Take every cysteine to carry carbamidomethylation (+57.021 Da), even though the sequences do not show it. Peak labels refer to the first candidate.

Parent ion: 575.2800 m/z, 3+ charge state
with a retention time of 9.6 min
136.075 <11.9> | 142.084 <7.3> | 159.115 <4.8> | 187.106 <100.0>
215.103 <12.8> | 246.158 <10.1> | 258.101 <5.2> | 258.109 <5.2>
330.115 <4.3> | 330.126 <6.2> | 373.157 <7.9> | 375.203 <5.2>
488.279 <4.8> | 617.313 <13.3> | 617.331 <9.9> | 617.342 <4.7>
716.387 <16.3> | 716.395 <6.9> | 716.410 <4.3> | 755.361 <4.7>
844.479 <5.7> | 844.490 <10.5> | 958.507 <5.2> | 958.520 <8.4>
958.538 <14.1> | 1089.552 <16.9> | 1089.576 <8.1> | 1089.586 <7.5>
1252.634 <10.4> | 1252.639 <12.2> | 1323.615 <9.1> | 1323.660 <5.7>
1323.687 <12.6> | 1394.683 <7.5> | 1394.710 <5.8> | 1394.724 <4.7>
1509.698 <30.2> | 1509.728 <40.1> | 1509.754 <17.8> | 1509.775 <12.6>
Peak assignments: 136.075 immonium Y; 187.106 a2; 215.103 b2; 246.158 y2; 258.109 int DAA; 330.126 b3; 375.203 y3; 488.279 y4; 617.331 y5; 716.395 y6; 755.361 y13++; 844.490 y7; 958.538 y8; 1089.576 y9; 1252.634 y10; 1323.660 y11; 1394.710 y12; 1509.728 y13
First choice: DVDAAYMNKVELEAR (99%)
Modified residues: none | Molecular formula: C73H118N20O26S | Calculated monoisotopic mass: 1722.8247 Da | Share of listed intensity explained: 55% | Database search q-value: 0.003 | Source protein: Keratin, type II cytoskeletal 5 (Krt5, Q922U2) | Position in protein: 272-286 | Taxon: Mus musculus | Order taken from the database: D1-V2, A14-R15

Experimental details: Sample species: Mus musculus. Sample details: strain: C57BL/6; extract: collagen, NaCl precipitated, trypsin digest. Proteins were proteolysed with trypsin. Spectrometer: TripleTOF 6600.